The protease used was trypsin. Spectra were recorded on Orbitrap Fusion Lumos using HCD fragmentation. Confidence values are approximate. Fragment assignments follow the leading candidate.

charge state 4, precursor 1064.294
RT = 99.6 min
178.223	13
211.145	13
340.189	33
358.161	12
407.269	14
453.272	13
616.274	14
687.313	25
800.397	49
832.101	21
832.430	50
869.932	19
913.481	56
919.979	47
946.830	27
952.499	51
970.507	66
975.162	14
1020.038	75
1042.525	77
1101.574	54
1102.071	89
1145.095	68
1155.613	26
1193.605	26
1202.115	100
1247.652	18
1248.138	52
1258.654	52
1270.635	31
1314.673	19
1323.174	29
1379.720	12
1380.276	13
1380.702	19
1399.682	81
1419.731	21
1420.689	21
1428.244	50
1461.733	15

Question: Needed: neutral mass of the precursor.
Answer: Taking the proton mass 1.00728 off the m/z and then multiplying by 4 gives 4253.147 Da.

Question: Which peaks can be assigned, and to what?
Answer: 407.269 y3 +FLK | 919.979 y15²⁺ | 970.507 y16²⁺ +T | 1020.038 y17²⁺ +V | 1101.574 y18²⁺ +Y | 1145.095 y19²⁺ +S | 1202.115 y20²⁺ +N | 1258.654 y21²⁺ +L | 1323.174 y22²⁺ +E | 1379.720 y23²⁺ +L | 1428.244 y24²⁺ +P | 952.499 y24³⁺ | 616.274 b5 | 687.313 b6 +A | 800.397 b7 +L | 913.481 b8 +L | 1042.525 b9 +E | 1155.613 b10 +L | 1270.635 b11 +D | 1399.682 b12 +E | 869.932 b15²⁺ +PLE | 1193.605 y20-NH3²⁺ | 1314.673 y22-NH3²⁺ | 1419.731 y24-NH3²⁺ | 1248.138 b22-H2O²⁺ | 211.145 internal PL | 340.189 internal EPL | 358.161 internal ELD | 453.272 internal PLEL | 1102.071 y18²⁺ M+1

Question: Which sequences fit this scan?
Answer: YSHDIALLELDEPLELNSYVTPIC(cam)IADRDYTNIFLK
Probability: 0.99

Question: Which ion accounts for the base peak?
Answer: You are looking at y20²⁺ at m/z 1202.115, which corresponds to the last 20 residues (NSYVTPICIADRDYTNIFLK), charge 2+.